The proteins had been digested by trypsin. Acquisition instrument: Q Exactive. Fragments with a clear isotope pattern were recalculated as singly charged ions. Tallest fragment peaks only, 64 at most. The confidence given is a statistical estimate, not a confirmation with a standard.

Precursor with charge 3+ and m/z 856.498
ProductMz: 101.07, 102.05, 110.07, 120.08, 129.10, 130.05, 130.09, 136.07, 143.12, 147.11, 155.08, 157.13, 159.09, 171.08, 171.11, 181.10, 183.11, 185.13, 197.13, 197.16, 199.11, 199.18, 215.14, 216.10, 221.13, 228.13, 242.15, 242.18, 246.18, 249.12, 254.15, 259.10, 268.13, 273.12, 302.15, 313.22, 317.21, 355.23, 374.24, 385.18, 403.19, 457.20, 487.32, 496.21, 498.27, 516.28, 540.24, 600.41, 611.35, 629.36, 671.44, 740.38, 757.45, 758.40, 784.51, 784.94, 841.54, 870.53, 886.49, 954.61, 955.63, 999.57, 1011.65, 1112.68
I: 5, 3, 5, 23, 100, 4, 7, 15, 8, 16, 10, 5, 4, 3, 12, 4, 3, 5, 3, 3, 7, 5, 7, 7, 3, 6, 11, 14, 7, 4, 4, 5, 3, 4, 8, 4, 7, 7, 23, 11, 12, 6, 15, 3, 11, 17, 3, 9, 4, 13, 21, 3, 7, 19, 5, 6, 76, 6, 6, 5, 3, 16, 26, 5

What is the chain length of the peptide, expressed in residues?
It contains 26 residues.

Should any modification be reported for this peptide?
Modifications to report: none.

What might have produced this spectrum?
{"IKPGFTLIEPTSGNTGIGLALLGAVK": "very high"}

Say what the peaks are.
mz,ion
102.05,immonium E
120.08,immonium F
129.10,y1-H2O
130.09,y1-NH3
143.12,int GI-CO
147.11,y1
155.08,int PG
157.13,int LA-CO
171.11,int GI
181.10,int PT-H2O
185.13,int LA
197.13,int TL-H2O
199.11,int PT
215.14,int TL
216.10,int NT
221.13,int FT-CO
228.13,int GIG
242.15,int GLA
242.18,b2
246.18,y2
249.12,int FT
259.10,int SGN
273.12,int GNT
302.15,int PGF
317.21,y3
355.23,int IGLA
374.24,y4
403.19,int PGFT
457.20,int PTSGN
487.32,y5
516.28,int PGFTL
600.41,y6
629.36,int PGFTLI
671.44,y7
757.45,b7
784.51,y8
784.94,y17^2+
841.54,y9
870.53,b8
999.57,b9
1011.65,y11

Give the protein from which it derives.
Cystathionine beta-synthase (DASC09_020820, A0AAV5QJG8, Saccharomycopsis crataegensis), residues 68 to 93.

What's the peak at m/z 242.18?
Peak at m/z 242.18, assigned b2: the first 2 residues (IK), charge 1+.

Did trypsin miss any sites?
No missed cleavages.